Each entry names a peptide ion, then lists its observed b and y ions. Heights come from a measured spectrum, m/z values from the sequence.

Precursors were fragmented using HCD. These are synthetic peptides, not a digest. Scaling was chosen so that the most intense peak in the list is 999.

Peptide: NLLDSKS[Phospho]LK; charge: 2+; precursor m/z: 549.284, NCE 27
147.11 180 y1
228.13 859 b2
260.20 120 y2
341.22 310 b3
379.18 10 y6 2+
427.20 70 y3
435.72 190 y7 2+
456.25 100 b4
543.28 50 b5
555.29 40 y4
642.32 190 y5
671.37 80 b6
757.35 569 y6
838.37 20 b7
870.43 999 y7
983.52 30 y8

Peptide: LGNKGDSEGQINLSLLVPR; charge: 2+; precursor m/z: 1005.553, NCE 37
171.11 140 b2
175.12 380 y1
272.17 999 y2
285.16 120 b3
371.24 260 y3
470.27 70 b5
484.32 200 y4
585.30 80 b6
597.41 220 y5
672.33 60 b7
684.44 360 y6
797.52 150 y7
858.40 70 b9
863.48 130 y16 2+
911.57 559 y8
1024.65 400 y9
1152.71 160 y10
1209.73 789 y11
1338.77 270 y12
1425.81 519 y13
1540.83 270 y14
1597.85 659 y15

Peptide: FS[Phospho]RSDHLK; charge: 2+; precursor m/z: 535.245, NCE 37
147.11 999 y1
260.20 639 y2
378.21 30 y6 2+
397.26 400 y3
599.31 80 y5

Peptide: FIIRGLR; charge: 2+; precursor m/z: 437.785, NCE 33
175.12 999 y1
261.16 403 b2
288.20 53 y2
307.71 88 y5 2+
345.22 350 y3
364.25 123 y6 2+
530.34 158 b4
587.37 70 b5
614.41 123 y5
700.45 210 b6

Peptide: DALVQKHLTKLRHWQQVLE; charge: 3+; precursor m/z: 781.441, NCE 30
148.06 523 y1
187.07 500 b2
261.14 881 y2
300.16 999 b3
360.21 48 y3
396.72 24 b7 2+
399.22 238 b4
488.27 71 y4
503.79 24 b9 2+
527.28 71 b5
567.84 48 b10 2+
616.33 48 y5
624.38 24 b11 2+
702.43 143 b12 2+
770.96 285 b13 2+
775.94 48 y12 2+
792.44 48 b7
844.47 190 y13 2+
864.00 190 b14 2+
905.52 95 b8
908.52 167 y14 2+
928.03 619 b15 2+
972.55 238 y15 2+
992.06 714 b16 2+
1022.08 214 y16 2+
1041.59 642 b17 2+
1078.63 119 y17 2+
1095.57 48 y8
1098.13 119 b18 2+